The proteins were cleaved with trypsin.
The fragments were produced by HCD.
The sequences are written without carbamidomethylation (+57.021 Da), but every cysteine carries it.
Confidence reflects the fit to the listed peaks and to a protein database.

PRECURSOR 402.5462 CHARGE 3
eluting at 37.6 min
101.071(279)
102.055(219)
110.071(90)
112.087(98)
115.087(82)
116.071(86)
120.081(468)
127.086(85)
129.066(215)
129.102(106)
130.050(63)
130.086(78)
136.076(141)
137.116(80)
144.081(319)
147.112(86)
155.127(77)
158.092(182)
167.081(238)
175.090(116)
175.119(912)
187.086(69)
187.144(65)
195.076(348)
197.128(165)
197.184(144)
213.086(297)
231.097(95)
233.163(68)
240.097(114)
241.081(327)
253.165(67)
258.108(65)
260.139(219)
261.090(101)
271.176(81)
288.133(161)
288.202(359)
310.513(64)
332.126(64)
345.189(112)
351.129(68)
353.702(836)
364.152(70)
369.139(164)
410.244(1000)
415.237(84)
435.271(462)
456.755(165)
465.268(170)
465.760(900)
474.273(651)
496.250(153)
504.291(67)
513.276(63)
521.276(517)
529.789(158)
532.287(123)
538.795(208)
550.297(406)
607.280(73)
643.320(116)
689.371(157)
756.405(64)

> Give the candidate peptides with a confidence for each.
EEQLRDFIR (0.99)

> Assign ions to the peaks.
y6^2+ = 410.24, y1 = 175.12, y7-17^2+ = 465.76, y5^2+ = 353.70, y7^2+ = 474.27, imm F = 120.08, y3 = 435.27, y4 = 550.30, y2 = 288.20, b2-18 = 241.08, imm Q = 101.07, a1 = 102.06, y8^2+ = 538.80, y1-17 = 158.09, y7-18^2+ = 465.27, b3-18 = 369.14, y8-18^2+ = 529.79, y5-17 = 689.37, y4-18 = 532.29, internal EQ-18 = 240.10, y5-17^2+ = 345.19, imm R-17 = 112.09, a2 = 231.10, y2-17 = 271.18, internal EQ = 258.11, internal QLRD = 513.28

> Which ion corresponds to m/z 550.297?
m/z 550.297 is identified as y4, representing the last 4 residues (DFIR), charge 1+.

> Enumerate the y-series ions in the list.
y1, y2, y3, y4, y5, y6, y7 and y8.

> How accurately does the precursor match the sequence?
Compared with the calculated m/z (402.5473), the error amounts to -2.7 ppm.